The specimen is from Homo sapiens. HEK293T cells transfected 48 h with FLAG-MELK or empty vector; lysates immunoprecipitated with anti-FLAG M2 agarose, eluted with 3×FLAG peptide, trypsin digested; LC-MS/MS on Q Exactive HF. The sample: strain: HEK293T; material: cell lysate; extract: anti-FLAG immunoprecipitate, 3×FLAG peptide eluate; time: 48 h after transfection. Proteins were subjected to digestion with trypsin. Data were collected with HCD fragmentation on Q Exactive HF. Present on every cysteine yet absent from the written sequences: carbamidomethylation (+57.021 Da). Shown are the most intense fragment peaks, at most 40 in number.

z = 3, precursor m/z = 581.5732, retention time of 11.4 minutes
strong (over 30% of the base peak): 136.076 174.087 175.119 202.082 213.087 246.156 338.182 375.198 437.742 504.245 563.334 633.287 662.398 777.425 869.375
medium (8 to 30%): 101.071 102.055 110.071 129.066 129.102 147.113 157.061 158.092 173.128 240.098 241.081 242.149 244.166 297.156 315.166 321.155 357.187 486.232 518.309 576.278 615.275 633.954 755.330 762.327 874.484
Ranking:
- NSLQEQQEEEEEAR and an aluminium ion in place of three protons (+23.958 Da), position not fixed by the fragments (prob. 90%)
Neutral mass: 1741.698 Da
Peak assignments: 101.071 Imm-Q | 102.055 Imm-E | 158.092 y1-NH3+ | 174.087 a2+ | 175.119 y1+ | 202.082 b2+ | 242.149 int. LQ | 246.156 y2+ | 297.156 b3-H2O+ | 315.166 b3+ | 357.187 y3-H2O+ | 375.198 y3+ | 486.232 y4-H2O+ | 504.245 y4+ | 615.275 y5-H2O+ | 633.287 y5+ | 762.327 y6+